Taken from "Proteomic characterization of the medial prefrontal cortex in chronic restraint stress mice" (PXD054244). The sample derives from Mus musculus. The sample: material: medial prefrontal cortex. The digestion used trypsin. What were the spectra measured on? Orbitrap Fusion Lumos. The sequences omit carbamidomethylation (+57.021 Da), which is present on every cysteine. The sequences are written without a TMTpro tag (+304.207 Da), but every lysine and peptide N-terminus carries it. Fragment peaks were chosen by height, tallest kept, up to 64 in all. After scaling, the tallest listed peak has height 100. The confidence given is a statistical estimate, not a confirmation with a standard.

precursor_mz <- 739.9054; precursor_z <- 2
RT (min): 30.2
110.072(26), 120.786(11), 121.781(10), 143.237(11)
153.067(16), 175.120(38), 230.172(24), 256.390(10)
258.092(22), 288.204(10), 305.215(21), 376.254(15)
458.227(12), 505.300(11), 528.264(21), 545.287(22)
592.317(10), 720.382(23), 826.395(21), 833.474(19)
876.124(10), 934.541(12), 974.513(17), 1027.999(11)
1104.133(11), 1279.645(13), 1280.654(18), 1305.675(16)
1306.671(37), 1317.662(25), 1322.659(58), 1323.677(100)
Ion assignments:
175.120 y1 +R
288.204 y2 +I
545.287 y4 +PC
974.513 y8
376.254 b1 +A
505.300 b2 +E
720.382 b4 +SQ
833.474 b5 +L
528.264 y4-NH3
458.227 int. ESQL
305.215 cleaved tag
Best match: AESQLTPCIR (99%)
Mods: only the fixed ones | Precursor mass error: +5.3 ppm | Cleavages seen: 7 of 9 | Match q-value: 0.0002 | Neutral mass: 1477.796 Da